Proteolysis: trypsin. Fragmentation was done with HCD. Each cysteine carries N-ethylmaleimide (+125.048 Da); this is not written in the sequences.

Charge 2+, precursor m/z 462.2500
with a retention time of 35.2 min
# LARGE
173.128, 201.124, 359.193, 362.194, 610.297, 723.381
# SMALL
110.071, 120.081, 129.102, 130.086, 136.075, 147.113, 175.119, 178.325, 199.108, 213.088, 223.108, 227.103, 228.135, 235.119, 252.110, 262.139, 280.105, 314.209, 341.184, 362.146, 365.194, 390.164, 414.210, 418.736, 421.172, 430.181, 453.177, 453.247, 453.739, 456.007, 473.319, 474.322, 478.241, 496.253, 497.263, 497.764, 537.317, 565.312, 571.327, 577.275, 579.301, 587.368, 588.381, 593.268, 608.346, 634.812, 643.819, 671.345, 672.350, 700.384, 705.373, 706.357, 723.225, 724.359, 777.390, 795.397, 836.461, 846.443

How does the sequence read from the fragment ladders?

Precursor: m/z 462.2500; charge: 2+; neutral mass: 922.485 Da.

The y series goes from the C-terminus, and its starting value is water plus a proton (19.018):
y1 147.113: +128.095 = K
y2 262.139: +115.026 = D
y3 359.193: +97.054 = P
y4 496.253: +137.060 = H
y5 610.297: +114.044 = N
y6 723.381: +113.084 = L/I
y7 836.461: +113.080 = L/I
Delta mass, final y ion to intact peptide (MH+): 87.03 = S

b series, reading in from the N-terminus, initial value a proton (1.007):
b2 201.124: +200.117 = a mass that would fit L/I + S, or T + V
b3 314.209: +113.085 = L/I
b5 565.312: +251.103 = a mass that would fit H + N
b7 777.390: +212.078 = a mass that would fit D + P
Last b -> MH+ - H2O (whole peptide): 128.09 = K

The matching sequence is SLLNHPDK, which has a calculated mass of 922.487 Da. Note that the steps do not separate L from I.

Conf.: 0.99
Interpreted peaks: 147.113: y1, 262.139: y2, 359.193: y3, 496.253: y4, 610.297: y5, 723.381: y6, 362.194: y6^2, 836.461: y7, 418.736: y7^2, 201.124: b2, 314.209: b3, 565.312: b5, 777.390: b7, 129.102: y1-H2O, 130.086: y1-NH3, 341.184: y3-H2O, 478.241: y4-H2O, 593.268: y5-NH3, 705.373: y6-H2O, 706.357: y6-NH3, 173.128: a2, 537.317: a5, 453.247: precursor-H2O^2, 453.739: precursor-NH3^2, 213.088: int PD, 228.135: int LN, 235.119: int HP, 252.110: int NH, 365.194: int LNH, 110.071: imm. H